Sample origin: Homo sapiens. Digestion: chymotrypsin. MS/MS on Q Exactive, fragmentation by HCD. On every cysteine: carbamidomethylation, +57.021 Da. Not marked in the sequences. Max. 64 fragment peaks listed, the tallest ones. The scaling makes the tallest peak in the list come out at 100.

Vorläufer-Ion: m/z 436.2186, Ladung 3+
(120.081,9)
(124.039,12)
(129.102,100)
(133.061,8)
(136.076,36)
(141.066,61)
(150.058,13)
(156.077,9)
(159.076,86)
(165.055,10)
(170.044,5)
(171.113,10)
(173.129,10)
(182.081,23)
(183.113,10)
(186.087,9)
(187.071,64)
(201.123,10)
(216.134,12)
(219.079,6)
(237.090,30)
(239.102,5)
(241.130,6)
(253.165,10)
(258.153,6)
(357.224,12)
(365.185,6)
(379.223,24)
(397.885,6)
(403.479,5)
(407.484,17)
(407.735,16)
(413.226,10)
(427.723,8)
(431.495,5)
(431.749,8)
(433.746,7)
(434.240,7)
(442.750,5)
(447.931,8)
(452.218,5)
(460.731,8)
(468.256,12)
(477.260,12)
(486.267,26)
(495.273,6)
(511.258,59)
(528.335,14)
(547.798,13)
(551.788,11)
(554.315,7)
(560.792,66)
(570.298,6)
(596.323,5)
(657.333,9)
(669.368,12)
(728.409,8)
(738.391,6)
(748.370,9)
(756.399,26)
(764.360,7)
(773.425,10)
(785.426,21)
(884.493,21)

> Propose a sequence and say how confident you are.
GEVTRPTNSKSM
Estimated confidence: very strong
Runners-up: -

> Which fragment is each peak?
y1 (150.058); y2 (237.090); y3 (365.185); y4 (452.218); y7 (764.360); y8^2 (460.731); y9^2 (511.258); y10^2 (560.792); b2 (187.071); y2-18 (219.079); y10-18^2 (551.788); b11-18^2 (570.298); a2 (159.076); internal VTR (357.224); internal EVTR (486.267)

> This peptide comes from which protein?
Small ribosomal subunit protein mS33 (MRPS33, Q9Y291), residues 20 to 31.

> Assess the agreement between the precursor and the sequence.
Error in ppm: -0.6 (calculated m/z 436.2188).